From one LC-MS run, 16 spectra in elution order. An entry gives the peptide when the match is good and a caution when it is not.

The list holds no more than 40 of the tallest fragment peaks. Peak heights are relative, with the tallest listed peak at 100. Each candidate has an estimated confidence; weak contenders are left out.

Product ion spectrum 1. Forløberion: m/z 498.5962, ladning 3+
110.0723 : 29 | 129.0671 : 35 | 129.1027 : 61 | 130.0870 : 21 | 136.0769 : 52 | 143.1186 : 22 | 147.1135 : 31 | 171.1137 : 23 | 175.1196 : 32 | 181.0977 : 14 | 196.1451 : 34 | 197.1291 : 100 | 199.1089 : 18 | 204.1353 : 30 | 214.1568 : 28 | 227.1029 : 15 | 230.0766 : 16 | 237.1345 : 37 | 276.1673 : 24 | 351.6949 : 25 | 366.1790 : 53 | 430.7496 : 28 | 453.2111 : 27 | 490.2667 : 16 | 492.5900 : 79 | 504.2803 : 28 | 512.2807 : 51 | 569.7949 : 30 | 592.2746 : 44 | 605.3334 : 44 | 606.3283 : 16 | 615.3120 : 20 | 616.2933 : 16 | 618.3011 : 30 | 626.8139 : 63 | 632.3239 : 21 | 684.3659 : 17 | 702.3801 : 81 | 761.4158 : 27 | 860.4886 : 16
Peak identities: [(147.1135, "y1"), (204.1353, "y2"), (490.2667, "y5"), (761.4158, "y7"), (860.4886, "y8"), (430.7496, "y8++"), (512.2807, "y9++"), (569.7949, "y10++"), (626.8139, "y11++"), (129.1027, "y1-H2O"), (130.0870, "y1-NH3"), (618.3011, "y11-NH3++"), (453.2111, "b4-H2O"), (214.1568, "a2"), (492.5900, "prec-H2O+++"), (136.0769, "Imm-Y")]
Proposed peptide: QINDYVEK(+14.02)GTQGK
Assignment confidence: more likely than not, 65%
Runners-up: QINDYVE(+14.02)KGTQGK - less likely, 20%; another sequence or form - less likely, 15%

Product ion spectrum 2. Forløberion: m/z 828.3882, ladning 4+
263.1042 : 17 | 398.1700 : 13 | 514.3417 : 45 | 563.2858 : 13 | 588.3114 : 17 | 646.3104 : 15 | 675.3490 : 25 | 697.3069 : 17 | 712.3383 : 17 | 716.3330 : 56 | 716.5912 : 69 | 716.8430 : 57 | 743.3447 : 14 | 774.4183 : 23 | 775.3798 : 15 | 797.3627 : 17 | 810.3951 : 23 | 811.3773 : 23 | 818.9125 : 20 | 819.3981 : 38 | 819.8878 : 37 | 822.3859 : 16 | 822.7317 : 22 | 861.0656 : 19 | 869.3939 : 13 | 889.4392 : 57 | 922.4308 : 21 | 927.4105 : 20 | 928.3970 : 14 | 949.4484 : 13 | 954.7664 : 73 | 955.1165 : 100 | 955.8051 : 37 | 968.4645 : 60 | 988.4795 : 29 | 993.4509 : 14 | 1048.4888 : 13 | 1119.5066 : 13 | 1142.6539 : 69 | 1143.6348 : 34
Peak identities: [(588.3114, "y5"), (675.3490, "y6"), (774.4183, "y7"), (889.4392, "y8"), (563.2858, "y10++"), (968.4645, "y18++"), (822.3859, "y22+++"), (922.4308, "y25+++"), (954.7664, "y26+++"), (398.1700, "int. DPGQ")]
Proposed peptide: GEFDPGQDTYQHPPK(+14.02)DSSGQHVDVSPTSQR
Assignment confidence: less likely, 25%
Runners-up: GEFDPGQDTYQHPPKD(+14.02)SSGQHVDVSPTSQR - less likely, 5%; another sequence or form - more likely than not, 70%

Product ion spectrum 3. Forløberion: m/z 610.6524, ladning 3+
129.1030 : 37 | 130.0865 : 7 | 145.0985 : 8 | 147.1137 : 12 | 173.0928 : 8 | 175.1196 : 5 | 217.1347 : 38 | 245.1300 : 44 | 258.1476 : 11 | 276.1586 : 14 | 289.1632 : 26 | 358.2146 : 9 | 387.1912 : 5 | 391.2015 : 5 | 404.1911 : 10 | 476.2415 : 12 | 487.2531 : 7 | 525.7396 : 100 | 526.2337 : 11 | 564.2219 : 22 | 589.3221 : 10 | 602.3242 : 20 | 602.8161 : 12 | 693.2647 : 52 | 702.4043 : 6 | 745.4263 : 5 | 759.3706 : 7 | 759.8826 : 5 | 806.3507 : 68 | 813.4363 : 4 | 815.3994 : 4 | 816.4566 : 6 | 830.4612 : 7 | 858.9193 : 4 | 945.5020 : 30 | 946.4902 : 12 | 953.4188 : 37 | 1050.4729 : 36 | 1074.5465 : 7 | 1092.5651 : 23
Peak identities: -
Proposed peptide: not identified

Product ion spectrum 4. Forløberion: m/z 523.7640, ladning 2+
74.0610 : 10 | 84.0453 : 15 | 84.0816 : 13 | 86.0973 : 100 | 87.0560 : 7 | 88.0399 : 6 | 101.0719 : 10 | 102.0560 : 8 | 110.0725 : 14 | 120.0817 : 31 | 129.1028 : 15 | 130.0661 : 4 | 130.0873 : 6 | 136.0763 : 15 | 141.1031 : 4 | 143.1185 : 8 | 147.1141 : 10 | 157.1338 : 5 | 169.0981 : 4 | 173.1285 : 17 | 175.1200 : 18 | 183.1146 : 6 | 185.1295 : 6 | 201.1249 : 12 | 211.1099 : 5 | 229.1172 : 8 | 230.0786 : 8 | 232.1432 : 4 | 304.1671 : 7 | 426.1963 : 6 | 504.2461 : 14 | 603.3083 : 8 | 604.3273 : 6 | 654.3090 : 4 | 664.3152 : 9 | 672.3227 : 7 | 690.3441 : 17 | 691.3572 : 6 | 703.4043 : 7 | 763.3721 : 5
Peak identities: [(175.1200, "y1"), (304.1671, "y2"), (504.2461, "y4"), (603.3083, "y5"), (690.3441, "y6"), (229.1172, "b2"), (672.3227, "y6-H2O"), (211.1099, "b2-H2O"), (426.1963, "b4-H2O"), (88.0399, "a1"), (201.1249, "a2"), (84.0453, "Imm-E-H2O"), (86.0973, "Imm-L/I"), (101.0719, "Imm-Q"), (102.0560, "Imm-E")]
Proposed peptide: (+27.99)-SLQSVAEER
Assignment confidence: highly likely, 85%
Runners-up: another sequence or form - less likely, 15%

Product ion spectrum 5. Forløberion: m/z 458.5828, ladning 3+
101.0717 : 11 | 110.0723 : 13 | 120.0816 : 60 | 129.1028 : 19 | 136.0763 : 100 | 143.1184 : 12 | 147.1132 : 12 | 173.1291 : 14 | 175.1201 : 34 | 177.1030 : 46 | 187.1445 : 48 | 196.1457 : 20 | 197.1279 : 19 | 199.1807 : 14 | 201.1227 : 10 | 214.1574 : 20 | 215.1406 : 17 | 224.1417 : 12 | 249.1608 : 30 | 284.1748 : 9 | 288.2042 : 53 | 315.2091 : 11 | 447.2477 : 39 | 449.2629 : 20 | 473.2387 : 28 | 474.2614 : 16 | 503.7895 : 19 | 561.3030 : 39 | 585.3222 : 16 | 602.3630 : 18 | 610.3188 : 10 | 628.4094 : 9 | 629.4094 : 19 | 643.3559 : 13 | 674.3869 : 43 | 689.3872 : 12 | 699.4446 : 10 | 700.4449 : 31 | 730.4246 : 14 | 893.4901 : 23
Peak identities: [(175.1201, "y1"), (602.3630, "y5"), (730.4246, "y6"), (893.4901, "y7"), (447.2477, "y7++"), (503.7895, "y8++"), (585.3222, "y9++"), (177.1030, "a2"), (101.0717, "Imm-Q"), (120.0816, "Imm-F"), (136.0763, "Imm-Y")]
Proposed peptide: GFYIYQEGVK(+14.02)R
Assignment confidence: more likely than not, 70%
Runners-up: GFYIYQE(+14.02)GVKR - less likely, 20%

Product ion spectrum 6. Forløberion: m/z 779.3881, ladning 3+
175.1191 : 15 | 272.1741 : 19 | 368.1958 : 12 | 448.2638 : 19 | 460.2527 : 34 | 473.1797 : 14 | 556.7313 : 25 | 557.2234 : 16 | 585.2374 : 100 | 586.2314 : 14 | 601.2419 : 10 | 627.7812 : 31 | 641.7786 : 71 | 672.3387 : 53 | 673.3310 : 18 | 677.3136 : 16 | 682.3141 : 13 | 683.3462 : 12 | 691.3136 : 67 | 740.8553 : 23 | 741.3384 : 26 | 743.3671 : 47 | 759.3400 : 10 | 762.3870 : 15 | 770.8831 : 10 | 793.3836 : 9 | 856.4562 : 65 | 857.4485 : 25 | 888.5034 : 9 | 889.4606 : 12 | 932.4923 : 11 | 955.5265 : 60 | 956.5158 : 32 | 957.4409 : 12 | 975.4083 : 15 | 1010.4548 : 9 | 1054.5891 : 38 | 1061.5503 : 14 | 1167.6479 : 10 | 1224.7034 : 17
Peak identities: [(175.1191, "y1"), (272.1741, "y2"), (460.2527, "y4"), (672.3387, "y6"), (743.3671, "y7"), (856.4562, "y8"), (955.5265, "y9"), (1054.5891, "y10"), (1224.7034, "y12"), (932.4923, "y18++"), (473.1797, "b4"), (601.2419, "b5"), (556.7313, "b10++"), (585.2374, "b11++"), (641.7786, "b12++"), (691.3136, "b13++"), (740.8553, "b14++"), (682.3141, "b13-H2O++")]
Proposed peptide: (+27.99)-SGYHQSASEHGLVVIAPDTSPR
Assignment confidence: more likely than not, 75%
Runners-up: S(+27.99)GYHQSASEHGLVVIAPDTSPR - less likely, 5%; another sequence or form - less likely, 20%

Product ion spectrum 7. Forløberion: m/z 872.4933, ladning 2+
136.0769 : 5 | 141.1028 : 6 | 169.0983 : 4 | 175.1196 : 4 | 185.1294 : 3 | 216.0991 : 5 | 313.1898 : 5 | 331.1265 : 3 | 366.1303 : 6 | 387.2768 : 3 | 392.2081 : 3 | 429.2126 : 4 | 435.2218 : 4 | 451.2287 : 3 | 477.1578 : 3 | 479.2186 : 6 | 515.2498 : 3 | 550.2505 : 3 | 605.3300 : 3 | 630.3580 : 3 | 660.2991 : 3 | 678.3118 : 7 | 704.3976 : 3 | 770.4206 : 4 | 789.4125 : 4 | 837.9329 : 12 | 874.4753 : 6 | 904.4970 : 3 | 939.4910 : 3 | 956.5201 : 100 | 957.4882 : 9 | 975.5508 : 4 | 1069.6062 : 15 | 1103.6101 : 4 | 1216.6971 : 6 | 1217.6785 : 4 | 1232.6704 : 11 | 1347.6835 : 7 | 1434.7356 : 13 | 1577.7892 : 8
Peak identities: [(435.2218, "y5"), (605.3300, "y7"), (704.3976, "y8"), (975.5508, "y11"), (1103.6101, "y12"), (1216.6971, "y13"), (216.0991, "b2"), (429.2126, "b4")]
Proposed peptide: SQGK(+27.99)VLQATVVAVGSGSK
Assignment confidence: less likely, 35%
Runners-up: another sequence or form - more likely than not, 65%

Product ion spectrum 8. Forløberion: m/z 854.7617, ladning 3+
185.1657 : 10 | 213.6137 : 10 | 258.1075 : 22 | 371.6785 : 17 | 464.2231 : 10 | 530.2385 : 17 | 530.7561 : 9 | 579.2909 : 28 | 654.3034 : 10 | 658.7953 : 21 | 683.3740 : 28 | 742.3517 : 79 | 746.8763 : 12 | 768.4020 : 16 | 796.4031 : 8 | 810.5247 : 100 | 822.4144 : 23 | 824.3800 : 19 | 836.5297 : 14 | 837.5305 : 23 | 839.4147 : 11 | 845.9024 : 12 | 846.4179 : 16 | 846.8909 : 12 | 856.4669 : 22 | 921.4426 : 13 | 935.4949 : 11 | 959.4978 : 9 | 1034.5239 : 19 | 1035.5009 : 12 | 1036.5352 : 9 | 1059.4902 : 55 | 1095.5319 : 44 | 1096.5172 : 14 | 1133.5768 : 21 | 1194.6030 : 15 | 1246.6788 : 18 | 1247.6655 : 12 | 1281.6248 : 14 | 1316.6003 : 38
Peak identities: [(742.3517, "y7"), (371.6785, "y7++"), (1059.4902, "y10"), (530.2385, "y10++"), (1316.6003, "y13"), (658.7953, "y13++"), (1133.5768, "b12"), (1246.6788, "b13"), (185.1657, "a2"), (1281.6248, "prec++"), (258.1075, "int. GAE")]
Proposed peptide: IVPLP(+15.99)GP(+15.99)P(+15.99)GAEGLP(+15.99)GSP(+15.99)GFP(+15.99)GPQGDR
Assignment confidence: less likely, 15%
Runners-up: IVP(+15.99)LP(+15.99)GPP(+15.99)GAEGLP(+15.99)GSP(+15.99)GFP(+15.99)GPQGDR - less likely, 15%; another sequence or form - more likely than not, 70%

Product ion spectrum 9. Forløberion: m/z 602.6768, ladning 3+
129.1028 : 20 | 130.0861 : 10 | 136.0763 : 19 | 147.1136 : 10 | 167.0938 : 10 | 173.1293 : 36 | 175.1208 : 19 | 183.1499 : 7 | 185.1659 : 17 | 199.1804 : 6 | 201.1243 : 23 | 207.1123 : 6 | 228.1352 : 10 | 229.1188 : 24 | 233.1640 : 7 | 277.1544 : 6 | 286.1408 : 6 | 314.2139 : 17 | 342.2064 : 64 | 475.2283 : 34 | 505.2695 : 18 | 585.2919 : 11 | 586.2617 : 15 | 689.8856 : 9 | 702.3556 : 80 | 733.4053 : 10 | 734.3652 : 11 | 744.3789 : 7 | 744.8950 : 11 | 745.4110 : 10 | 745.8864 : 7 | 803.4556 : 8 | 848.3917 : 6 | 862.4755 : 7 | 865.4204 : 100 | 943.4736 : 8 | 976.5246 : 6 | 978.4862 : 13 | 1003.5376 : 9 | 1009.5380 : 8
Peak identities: [(147.1136, "y1"), (689.8856, "y12++"), (803.4556, "y14++"), (201.1243, "b2"), (129.1028, "y1-H2O"), (130.0861, "y1-NH3"), (277.1544, "y2-NH3"), (744.8950, "y13-H2O++"), (745.4110, "y13-NH3++"), (173.1293, "a2")]
Proposed peptide: TVVQLEGDNK(+14.02)LVTTFK
Assignment confidence: less likely, 25%
Runners-up: TVVQLE(+14.02)GDNKLVTTFK - less likely, 5%; TVVQLEGD(+14.02)NKLVTTFK - less likely, 5%; another sequence or form - more likely than not, 65%

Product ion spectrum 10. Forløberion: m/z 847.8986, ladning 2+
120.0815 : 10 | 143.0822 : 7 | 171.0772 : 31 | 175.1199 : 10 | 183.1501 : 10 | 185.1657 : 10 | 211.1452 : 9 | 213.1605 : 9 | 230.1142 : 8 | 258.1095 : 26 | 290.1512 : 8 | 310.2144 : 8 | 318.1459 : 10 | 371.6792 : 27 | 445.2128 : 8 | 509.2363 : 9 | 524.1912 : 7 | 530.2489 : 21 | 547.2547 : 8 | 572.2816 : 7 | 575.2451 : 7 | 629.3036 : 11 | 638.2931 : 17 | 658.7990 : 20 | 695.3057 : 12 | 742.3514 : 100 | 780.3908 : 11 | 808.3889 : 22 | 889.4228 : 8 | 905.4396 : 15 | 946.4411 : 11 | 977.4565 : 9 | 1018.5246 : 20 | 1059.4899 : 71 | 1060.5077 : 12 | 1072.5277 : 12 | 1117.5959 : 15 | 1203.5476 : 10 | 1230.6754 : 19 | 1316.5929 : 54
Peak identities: -
Proposed peptide: unidentified

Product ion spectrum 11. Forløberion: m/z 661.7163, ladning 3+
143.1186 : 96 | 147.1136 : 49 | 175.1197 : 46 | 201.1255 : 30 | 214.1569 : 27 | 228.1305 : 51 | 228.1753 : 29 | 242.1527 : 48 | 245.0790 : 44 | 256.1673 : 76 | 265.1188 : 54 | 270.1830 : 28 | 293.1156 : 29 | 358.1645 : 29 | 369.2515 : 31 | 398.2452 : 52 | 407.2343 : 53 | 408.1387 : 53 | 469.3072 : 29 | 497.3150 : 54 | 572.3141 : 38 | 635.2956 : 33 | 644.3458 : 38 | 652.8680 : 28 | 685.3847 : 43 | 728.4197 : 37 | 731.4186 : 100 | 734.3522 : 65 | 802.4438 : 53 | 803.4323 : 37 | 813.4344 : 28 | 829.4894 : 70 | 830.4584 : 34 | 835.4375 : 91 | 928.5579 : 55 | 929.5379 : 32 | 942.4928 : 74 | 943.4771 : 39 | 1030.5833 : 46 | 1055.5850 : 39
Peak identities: [(147.1136, "y1"), (728.4197, "y7"), (829.4894, "y8"), (928.5579, "y9"), (572.3141, "b5"), (685.3847, "b6"), (813.4344, "b7"), (407.2343, "b7++"), (942.4928, "b8"), (1055.5850, "b9"), (270.1830, "y5-H2O++")]
Proposed peptide: SK(+14.02)VDQIQEIVTGNPTVIK
Assignment confidence: less likely, 30%
Runners-up: SKVD(+14.02)QIQEIVTGNPTVIK - less likely, 5%; another sequence or form - more likely than not, 65%

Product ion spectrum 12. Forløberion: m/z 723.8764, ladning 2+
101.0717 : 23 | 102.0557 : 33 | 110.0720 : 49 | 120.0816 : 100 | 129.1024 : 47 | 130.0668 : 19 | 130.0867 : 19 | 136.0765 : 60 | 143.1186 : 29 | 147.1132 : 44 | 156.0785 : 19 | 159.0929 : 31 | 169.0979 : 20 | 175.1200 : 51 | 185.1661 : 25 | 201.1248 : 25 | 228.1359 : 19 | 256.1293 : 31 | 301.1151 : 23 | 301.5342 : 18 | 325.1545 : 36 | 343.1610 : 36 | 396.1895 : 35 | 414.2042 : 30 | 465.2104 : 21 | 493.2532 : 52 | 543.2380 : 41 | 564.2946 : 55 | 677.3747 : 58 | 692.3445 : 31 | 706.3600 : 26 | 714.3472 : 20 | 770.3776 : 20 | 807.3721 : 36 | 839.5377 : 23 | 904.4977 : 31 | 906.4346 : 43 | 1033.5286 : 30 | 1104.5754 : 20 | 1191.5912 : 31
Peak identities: [(175.1200, "y1"), (493.2532, "y4"), (564.2946, "y5"), (677.3747, "y6"), (904.4977, "y8"), (1033.5286, "y9"), (1104.5754, "y10"), (1191.5912, "y11"), (256.1293, "b3"), (343.1610, "b4"), (414.2042, "b5"), (543.2380, "b6"), (770.3776, "b8"), (325.1545, "b4-H2O"), (396.1895, "b5-H2O"), (228.1359, "a3"), (101.0717, "Imm-Q"), (102.0557, "Imm-E"), (120.0816, "Imm-F")]
Proposed peptide: (+27.99)-GAVSAEQVIAGFNR
Assignment confidence: highly likely, 90%

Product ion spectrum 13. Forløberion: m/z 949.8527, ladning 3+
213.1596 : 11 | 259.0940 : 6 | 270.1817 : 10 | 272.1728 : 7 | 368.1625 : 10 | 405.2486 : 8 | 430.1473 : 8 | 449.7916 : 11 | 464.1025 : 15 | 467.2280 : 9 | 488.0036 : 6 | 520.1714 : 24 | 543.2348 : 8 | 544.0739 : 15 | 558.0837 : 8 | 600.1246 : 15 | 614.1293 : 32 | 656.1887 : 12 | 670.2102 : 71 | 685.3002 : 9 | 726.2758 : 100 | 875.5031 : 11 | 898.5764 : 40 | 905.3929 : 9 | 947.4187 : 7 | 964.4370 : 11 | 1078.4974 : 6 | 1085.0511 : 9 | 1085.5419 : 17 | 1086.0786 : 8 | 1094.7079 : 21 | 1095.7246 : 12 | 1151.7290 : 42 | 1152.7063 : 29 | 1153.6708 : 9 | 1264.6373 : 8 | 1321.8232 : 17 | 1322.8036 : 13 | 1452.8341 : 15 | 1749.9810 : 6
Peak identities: [(898.5764, "y9"), (449.7916, "y9++"), (1094.7079, "y11"), (1151.7290, "y12"), (1321.8232, "y14"), (875.5031, "y18++"), (213.1596, "b2"), (270.1817, "b3"), (368.1625, "int. GYF"), (467.2280, "int. VGYF")]
Proposed peptide: IVGYFVSGC(+57.02)DPSIMGIGPVPAISGALK(+14.02)K
Assignment confidence: less likely, 30%
Runners-up: another sequence or form - more likely than not, 70%

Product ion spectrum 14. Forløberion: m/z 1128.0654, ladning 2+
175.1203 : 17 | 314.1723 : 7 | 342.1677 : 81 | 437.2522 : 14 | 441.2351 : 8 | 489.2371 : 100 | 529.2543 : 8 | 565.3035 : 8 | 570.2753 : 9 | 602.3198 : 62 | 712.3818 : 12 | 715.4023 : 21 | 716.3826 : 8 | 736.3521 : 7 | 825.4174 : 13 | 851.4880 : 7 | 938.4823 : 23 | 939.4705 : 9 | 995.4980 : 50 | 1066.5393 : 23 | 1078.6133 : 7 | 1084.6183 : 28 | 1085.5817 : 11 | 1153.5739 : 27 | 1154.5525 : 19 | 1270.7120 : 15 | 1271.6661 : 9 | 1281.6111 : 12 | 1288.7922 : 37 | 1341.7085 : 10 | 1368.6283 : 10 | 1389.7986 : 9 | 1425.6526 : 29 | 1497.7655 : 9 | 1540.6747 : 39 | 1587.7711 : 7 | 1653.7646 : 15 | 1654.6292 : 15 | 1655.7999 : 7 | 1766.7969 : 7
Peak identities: [(175.1203, "y1"), (437.2522, "y3"), (565.3035, "y4"), (712.3818, "y5"), (938.4823, "y7"), (995.4980, "y8"), (1066.5393, "y9"), (1153.5739, "y10"), (1281.6111, "y11"), (1368.6283, "y12"), (1425.6526, "y13"), (1540.6747, "y14"), (1653.7646, "y15"), (342.1677, "b3"), (489.2371, "b4"), (602.3198, "b5"), (715.4023, "b6"), (314.1723, "a3")]
Proposed peptide: (+27.99)-DVVFLIDGSQSAGPEFQYVR
Assignment confidence: highly likely, 90%

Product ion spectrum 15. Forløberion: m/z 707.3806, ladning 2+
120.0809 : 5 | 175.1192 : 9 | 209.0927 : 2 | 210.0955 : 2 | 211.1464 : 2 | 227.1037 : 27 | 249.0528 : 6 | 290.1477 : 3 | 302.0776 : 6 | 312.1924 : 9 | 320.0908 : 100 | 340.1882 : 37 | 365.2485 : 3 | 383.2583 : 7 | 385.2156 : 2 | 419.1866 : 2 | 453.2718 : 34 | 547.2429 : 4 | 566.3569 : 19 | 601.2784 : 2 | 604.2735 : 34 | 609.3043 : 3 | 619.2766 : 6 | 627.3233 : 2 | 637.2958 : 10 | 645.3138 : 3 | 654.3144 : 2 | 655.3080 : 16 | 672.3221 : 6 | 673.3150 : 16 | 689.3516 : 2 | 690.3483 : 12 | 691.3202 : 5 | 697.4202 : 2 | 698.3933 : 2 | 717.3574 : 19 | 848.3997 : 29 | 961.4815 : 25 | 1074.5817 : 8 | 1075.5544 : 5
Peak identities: [(175.1192, "y1"), (290.1477, "y2"), (419.1866, "y3"), (547.2429, "y4"), (604.2735, "y5"), (717.3574, "y6"), (848.3997, "y7"), (961.4815, "y8"), (1074.5817, "y9"), (227.1037, "b2"), (340.1882, "b3"), (453.2718, "b4"), (566.3569, "b5"), (209.0927, "b2-H2O"), (312.1924, "a3"), (211.1464, "int. PL")]
Proposed peptide: (+27.99)-TPLLLMLGQEDR
Assignment confidence: highly likely, 90%

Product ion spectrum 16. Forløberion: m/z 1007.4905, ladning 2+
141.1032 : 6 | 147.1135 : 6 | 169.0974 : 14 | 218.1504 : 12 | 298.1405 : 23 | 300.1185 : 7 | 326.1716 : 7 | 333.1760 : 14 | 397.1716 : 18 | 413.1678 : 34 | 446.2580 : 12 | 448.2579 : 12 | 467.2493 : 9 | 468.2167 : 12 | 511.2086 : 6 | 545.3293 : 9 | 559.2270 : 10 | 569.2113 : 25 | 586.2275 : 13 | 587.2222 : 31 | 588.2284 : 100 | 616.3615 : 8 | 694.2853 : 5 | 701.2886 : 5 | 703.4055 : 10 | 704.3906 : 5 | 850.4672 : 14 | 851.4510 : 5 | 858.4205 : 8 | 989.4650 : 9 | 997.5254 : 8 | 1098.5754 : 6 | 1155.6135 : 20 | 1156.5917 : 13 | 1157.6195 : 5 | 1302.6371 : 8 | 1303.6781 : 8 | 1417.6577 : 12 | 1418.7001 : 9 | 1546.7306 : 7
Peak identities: [(147.1135, "y1"), (218.1504, "y2"), (333.1760, "y3"), (446.2580, "y4"), (545.3293, "y5"), (616.3615, "y6"), (703.4055, "y7"), (850.4672, "y8"), (997.5254, "y9"), (1098.5754, "y10"), (1155.6135, "y11"), (1546.7306, "y14"), (300.1185, "b3"), (397.1716, "b4"), (468.2167, "b5"), (298.1405, "int. PAE"), (413.1678, "int. DPAE")]
Proposed peptide: (+27.99)-VGDPAEDFGTFFSAVIDAK
Assignment confidence: highly likely, 90%

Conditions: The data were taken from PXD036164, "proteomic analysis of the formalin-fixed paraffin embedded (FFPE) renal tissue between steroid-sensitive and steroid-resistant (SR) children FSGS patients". The origin of the sample is Homo sapiens. Conditions of this sample: material: kidney biopsy, formalin-fixed paraffin-embedded; clinical group: focal segmental glomerulosclerosis (children). Digestion enzyme: trypsin. Fragmentation by HCD; spectra measured on Q Exactive HF.